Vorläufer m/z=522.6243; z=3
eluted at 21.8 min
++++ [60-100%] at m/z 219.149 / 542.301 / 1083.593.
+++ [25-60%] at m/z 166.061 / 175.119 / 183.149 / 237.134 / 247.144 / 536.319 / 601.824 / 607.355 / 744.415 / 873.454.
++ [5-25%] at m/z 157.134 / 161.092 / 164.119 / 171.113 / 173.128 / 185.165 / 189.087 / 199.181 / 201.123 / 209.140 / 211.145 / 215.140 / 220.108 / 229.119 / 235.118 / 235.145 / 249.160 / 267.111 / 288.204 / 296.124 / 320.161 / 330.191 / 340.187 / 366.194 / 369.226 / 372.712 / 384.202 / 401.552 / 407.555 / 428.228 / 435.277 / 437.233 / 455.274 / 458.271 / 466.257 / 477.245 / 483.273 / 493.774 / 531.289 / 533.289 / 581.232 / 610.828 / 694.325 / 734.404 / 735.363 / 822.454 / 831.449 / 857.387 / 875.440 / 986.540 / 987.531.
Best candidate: VFVHPLEHATFLR (confidence 99%)
Chemical formula: C75H112N20O17 | Share of listed intensity explained: 70% | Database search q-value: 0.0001 | From protein: Alpha-sarcoglycan (Sgca, P82350) | Location: 35-47 | Taxon: Mus musculus
Fragment annotation: {"175.119": "y1", "183.149": "internal PL-CO", "209.140": "internal VH-CO", "211.145": "internal PL", "219.149": "a2", "235.118": "internal HP", "237.134": "internal VH", "247.144": "b2", "267.111": "internal EH", "288.204": "y2", "320.161": "internal ATF", "340.187": "internal PLE", "372.712": "y6++", "384.202": "internal FVH", "407.555": "y10+++", "428.228": "y7-H2O++", "437.233": "y7++", "455.274": "a4", "477.245": "internal HPLE", "483.273": "b4", "493.774": "y8++", "536.319": "y4", "542.301": "y9++", "601.824": "y10-H2O++", "607.355": "y5", "610.828": "y10++", "744.415": "y6", "822.454": "b7", "873.454": "y7", "986.540": "y8", "1083.593": "y9"}

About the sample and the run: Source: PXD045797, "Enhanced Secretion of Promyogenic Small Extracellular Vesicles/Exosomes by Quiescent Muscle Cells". In terms of species, the sample is from Mus musculus. Exosome pellets from ultracentrifugation, lysed, 50 µg run on SDS-PAGE, lanes cut into 10 slices, reduced, alkylated, in-gel trypsin digest, C18 tip desalting; nanoLC on PepMap C18 25 cm column, 60 min gradient, Orbitrap Exploris 240. The digesting enzyme was trypsin. Tandem mass spectra were obtained on Orbitrap Exploris 240 by means of HCD fragmentation.